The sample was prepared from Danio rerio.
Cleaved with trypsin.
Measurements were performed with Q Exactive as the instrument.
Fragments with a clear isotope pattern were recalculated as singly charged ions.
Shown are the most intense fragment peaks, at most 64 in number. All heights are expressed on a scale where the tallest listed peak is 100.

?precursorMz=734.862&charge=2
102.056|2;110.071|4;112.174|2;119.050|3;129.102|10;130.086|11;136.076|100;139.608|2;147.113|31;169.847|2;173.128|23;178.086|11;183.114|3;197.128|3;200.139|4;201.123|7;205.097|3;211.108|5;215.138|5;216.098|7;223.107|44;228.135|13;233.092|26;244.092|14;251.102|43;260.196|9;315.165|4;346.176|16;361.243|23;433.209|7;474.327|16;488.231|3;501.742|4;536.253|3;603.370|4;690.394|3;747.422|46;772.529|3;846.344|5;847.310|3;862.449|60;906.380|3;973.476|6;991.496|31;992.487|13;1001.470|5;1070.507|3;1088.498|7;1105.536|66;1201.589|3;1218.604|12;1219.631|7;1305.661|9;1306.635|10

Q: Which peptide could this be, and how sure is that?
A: YSLNEDGSELTIK (99%)

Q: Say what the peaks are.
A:
147.113: y1
260.196: y2
361.243: y3
474.327: y4
603.370: y5
747.422: y7
862.449: y8
991.496: y9
1105.536: y10
1305.661: y12
251.102: b2
129.102: y1-H2O
130.086: y1-NH3
973.476: y9-H2O
1088.498: y10-NH3
1201.589: y11-NH3
233.092: b2-H2O
346.176: b3-H2O
223.107: a2
173.128: int. SL-CO
183.114: int. SL-H2O
197.128: int. LT-H2O
200.139: int. LN-CO
201.123: int. SL
215.138: int. LT
216.098: int. NE-CO
228.135: int. LN
244.092: int. NE
315.165: int. SLN
102.056: Imm-E
136.076: Imm-Y